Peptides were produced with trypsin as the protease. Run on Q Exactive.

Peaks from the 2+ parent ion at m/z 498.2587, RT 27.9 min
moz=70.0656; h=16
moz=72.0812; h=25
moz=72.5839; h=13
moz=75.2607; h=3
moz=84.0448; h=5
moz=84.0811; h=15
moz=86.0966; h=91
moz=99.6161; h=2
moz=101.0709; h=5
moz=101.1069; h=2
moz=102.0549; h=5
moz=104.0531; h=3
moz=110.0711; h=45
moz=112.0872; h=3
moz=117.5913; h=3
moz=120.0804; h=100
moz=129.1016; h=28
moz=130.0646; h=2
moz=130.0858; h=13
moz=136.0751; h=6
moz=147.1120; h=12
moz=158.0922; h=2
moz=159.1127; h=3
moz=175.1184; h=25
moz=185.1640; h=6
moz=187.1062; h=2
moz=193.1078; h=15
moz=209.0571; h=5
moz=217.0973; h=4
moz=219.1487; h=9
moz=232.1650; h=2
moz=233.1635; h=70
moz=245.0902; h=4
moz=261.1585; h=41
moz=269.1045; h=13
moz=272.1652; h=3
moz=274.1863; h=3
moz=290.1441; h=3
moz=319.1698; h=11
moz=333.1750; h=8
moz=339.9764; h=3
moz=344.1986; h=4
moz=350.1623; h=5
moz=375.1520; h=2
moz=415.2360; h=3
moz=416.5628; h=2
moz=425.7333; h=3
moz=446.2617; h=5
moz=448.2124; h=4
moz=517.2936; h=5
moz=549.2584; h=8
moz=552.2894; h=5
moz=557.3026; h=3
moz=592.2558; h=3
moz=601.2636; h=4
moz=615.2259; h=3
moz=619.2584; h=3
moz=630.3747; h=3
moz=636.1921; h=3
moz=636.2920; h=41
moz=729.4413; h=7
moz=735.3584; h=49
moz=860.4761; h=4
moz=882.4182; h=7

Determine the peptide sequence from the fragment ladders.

With m/z 498.2587 and charge 2+, the precursor has a neutral mass of 994.503 Da.

y ions in order from the C-terminus, measured from water plus a proton (19.018):
y1 175.1184: +156.1006 = R
y3 319.1698: +144.0514 = a gap, perhaps G + S
y4 448.2124: +129.0426 = E
y5 549.2584: +101.0460 = T
y6 636.2920: +87.0336 = S
y7 735.3584: +99.0664 = V
y8 882.4182: +147.0598 = F
Step from the final y ion to the whole peptide (MH+): 113.09 = L/I

Combined: LFVSTE[144.0514 Da]R. These steps give only the mass of each gap. L = Leu or Ile.

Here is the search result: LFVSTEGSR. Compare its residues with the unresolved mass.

GS weighs 144.053, for the gap of 144.0514.
The peptide's calculated mass is 994.508 Da.

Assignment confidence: 0.99
Ions assigned: 72.08 imm(V), 84.04 imm(E-H2O), 86.10 imm(L/I), 102.05 imm(E), 112.09 imm(R-NH3), 120.08 imm(F), 158.09 y1-NH3, 159.11 int. VS-CO, 175.12 y1, 187.11 int. VS, 233.16 a2, 261.16 b2, 319.17 y3, 448.21 y4, 549.26 y5, 619.26 y6-NH3, 636.29 y6, 735.36 y7, 882.42 y8